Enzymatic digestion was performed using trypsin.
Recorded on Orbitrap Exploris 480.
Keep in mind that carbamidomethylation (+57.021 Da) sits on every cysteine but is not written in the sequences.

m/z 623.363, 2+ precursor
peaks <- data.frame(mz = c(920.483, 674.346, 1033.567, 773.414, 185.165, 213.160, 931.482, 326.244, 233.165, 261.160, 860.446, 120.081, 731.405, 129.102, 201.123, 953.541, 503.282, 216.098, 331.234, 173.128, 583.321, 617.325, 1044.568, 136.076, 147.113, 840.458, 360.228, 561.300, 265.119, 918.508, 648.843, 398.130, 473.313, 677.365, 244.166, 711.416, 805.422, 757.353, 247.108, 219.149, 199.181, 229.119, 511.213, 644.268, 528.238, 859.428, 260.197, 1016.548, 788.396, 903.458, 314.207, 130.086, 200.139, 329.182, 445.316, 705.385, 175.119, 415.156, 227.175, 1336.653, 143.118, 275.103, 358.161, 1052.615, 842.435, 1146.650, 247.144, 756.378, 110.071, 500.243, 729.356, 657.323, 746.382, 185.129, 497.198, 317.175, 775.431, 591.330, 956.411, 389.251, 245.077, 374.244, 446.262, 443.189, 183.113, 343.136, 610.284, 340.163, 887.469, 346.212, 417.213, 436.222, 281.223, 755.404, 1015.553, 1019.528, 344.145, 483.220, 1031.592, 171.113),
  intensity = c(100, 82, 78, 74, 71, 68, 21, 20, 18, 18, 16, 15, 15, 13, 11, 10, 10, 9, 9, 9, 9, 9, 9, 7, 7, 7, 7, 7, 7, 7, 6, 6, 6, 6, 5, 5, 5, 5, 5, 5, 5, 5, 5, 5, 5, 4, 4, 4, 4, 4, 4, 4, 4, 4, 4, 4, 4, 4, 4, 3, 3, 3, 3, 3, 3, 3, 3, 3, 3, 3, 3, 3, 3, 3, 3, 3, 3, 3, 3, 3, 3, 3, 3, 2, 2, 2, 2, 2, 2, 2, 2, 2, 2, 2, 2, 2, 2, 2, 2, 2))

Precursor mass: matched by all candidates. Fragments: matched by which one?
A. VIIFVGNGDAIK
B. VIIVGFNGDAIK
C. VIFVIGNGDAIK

Final answer: A, VIIFVGNGDAIK. The number of matched b and y ions is 14 for A, 11 for B and 11 for C.

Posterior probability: 0.99
Fragment ions:
m/z 120.08: immonium F
m/z 129.10: y1-H2O+
m/z 130.09: y1-NH3+
m/z 147.11: y1+
m/z 185.13: int(AI)
m/z 185.17: a2+
m/z 199.18: int(II-CO)
m/z 213.16: b2+
m/z 219.15: int(FV-CO)
m/z 227.18: int(II)
m/z 233.17: int(IF-CO)
m/z 247.14: int(FV)
m/z 260.20: y2+
m/z 261.16: int(IF)
m/z 314.21: y3-NH3+
m/z 326.24: b3+
m/z 331.23: y3+
m/z 360.23: int(IFV)
m/z 374.24: int(IIF)
m/z 445.32: a4+
m/z 446.26: y4+
m/z 473.31: b4+
m/z 503.28: y5+
m/z 617.33: y6+
m/z 657.32: y7-NH3+
m/z 674.35: y7+
m/z 755.40: y8-H2O+
m/z 773.41: y8+
m/z 903.46: y9-NH3+
m/z 920.48: y9+
m/z 1015.55: y10-H2O+
m/z 1016.55: y10-NH3+
m/z 1033.57: y10+
m/z 1146.65: y11+